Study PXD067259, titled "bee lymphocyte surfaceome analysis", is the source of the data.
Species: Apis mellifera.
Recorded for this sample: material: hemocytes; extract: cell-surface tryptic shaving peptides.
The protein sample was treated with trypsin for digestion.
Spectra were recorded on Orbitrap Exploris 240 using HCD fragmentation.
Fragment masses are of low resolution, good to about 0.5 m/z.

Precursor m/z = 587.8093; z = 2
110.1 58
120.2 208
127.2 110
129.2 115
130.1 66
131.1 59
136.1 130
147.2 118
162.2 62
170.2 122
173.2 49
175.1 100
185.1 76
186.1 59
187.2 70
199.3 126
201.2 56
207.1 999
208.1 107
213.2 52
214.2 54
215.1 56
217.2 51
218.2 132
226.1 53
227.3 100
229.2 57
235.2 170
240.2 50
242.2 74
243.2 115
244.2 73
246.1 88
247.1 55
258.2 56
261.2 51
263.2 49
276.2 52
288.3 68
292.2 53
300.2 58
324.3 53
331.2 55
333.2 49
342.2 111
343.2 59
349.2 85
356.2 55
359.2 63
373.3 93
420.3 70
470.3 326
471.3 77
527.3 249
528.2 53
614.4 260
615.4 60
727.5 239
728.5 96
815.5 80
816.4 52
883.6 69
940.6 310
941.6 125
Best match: SFGGVISGPPEK
Reliability: 99%
Error: +0.9 ppm; Source protein: Very long-chain specific acyl-CoA dehydrogenase, mitochondrial (LOC412025, A0A7M7GP99); Taxon: Apis mellifera; Precursor neutral mass: 1173.604 Da
Annotated peaks:
* 147.2 = y1
* 276.2 = y2
* 373.3 = y3
* 470.3 = y4
* 527.3 = y5
* 614.4 = y6
* 727.5 = y7
* 883.6 = y9
* 940.6 = y10
* 235.2 = b2
* 292.2 = b3
* 349.2 = b4
* 129.2 = y1-H2O
* 258.2 = y2-H2O
* 356.2 = y3-NH3
* 217.2 = b2-H2O
* 218.2 = b2-NH3
* 331.2 = b4-H2O
* 207.1 = a2
* 420.3 = a5
* 120.2 = F immonium
* 471.3 = y4 iso1
* 528.2 = y5 iso1
* 615.4 = y6 iso1
* 728.5 = y7 iso1
* 941.6 = y10 iso1